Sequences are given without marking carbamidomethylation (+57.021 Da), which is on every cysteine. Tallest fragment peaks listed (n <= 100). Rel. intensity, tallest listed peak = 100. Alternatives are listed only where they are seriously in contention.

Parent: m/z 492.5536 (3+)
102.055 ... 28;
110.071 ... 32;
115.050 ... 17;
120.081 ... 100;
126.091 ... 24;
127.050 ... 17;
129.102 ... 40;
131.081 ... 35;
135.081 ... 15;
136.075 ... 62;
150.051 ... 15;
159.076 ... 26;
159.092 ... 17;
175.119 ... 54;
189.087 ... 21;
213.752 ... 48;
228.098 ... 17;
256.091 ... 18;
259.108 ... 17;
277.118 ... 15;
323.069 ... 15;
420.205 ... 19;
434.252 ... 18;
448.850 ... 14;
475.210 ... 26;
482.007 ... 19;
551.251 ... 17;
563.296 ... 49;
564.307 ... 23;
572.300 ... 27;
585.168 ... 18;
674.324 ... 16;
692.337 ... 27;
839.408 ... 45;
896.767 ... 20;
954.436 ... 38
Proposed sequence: TGSEFDFEEMKR (prob. 99%)
Chemical formula: C63H94N16O23S
Calculated monoisotopic mass: 1474.6398 Da
Bond coverage: 8 of 11
From protein: Rab GDP dissociation inhibitor beta (GDI2, P50395)
Order not shown by the fragments: T1-G2, S3-E4, M10-K11
Interpreted peaks:
102.055	imm E
120.081	imm F
131.081	a(2)
159.076	b(2)
175.119	y(1)
228.098	b(3)-H2O
259.108	EF-H2O internal
277.118	EF internal
420.205	y(6)++
434.252	y(3)
551.251	y(8)++
563.296	y(4)
674.324	y(5)-H2O
692.337	y(5)
839.408	y(6)
954.436	y(7)

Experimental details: Source organism: Homo sapiens. Sample conditions: strain: SGBS; material: differentiating adipocytes (cells); treatment: adipogenic differentiation; extract: acetyl-lysine immunoaffinity enriched peptides. The proteins had been digested by trypsin. Mass spectrometer: Q Exactive HF.